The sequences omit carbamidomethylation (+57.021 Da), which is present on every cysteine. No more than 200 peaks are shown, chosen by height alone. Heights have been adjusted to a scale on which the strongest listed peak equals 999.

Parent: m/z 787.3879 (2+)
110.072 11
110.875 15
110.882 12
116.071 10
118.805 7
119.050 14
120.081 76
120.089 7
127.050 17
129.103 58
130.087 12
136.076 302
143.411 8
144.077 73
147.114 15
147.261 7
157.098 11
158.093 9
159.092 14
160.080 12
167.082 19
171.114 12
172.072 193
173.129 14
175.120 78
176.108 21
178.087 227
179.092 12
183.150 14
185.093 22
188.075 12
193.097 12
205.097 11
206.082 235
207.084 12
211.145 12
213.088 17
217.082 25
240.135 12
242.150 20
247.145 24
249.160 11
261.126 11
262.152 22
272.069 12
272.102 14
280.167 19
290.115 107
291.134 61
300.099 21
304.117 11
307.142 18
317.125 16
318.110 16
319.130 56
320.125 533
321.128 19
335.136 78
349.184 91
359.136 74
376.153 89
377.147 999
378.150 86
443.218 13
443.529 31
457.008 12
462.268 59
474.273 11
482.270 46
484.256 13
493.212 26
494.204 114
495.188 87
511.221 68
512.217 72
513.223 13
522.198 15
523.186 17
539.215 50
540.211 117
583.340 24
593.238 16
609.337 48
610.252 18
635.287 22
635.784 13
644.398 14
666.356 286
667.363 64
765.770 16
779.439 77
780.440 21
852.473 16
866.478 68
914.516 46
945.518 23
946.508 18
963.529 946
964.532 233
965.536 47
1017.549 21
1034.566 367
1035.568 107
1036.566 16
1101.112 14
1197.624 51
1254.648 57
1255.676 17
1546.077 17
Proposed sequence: (+42.01)-YNGYAPSIGFLSSR
Confidence in the match: almost certain, 99%
Chemical formula: C72H104N18O22
Monoisotopic mass: 1572.7573 Da
Error: +2.5 ppm
Bonds covered: 13 of 13
Precursor neutral mass: 1572.761 Da
What each peak is: b3 377.147; y9 963.529; b2 320.125; y10 1034.566; imm(Y) 136.076; y6 666.356; b1 206.082; y9 M+1 964.532; a1 178.087; int. NG 172.072; b4 540.211; y10 M+1 1035.568; y3 349.184; b3 M+1 378.150; y1 175.120; int. NGY 335.136; y7 779.439; imm(F) 120.081; b3-H2O 359.136; int. NG-CO 144.077; a4 512.217; y8 866.478; y6 M+1 667.363; y4 462.268; y12 1254.648; y11 1197.624; y5 609.337; y9 M+2 965.536; y9(2+) 482.270; y9-H2O 945.518; int. PS 185.093; y2 262.152; y7 M+1 780.440; b2 M+1 321.128; int. PS-H2O 167.082; y9-NH3 946.508; b4-NH3 523.186; y10 M+2 1036.566; b5-H2O 593.238; b4-H2O 522.198; a4 M+1 513.223; int. IG 171.114; b1 M+1 207.084; a1 M+1 179.092; int. PS-CO 157.098; int. GF 205.097; y1-NH3 158.093

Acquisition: Sample source (organism): Homo sapiens. Peptides were produced with trypsin as the protease. Fragmentation | HCD.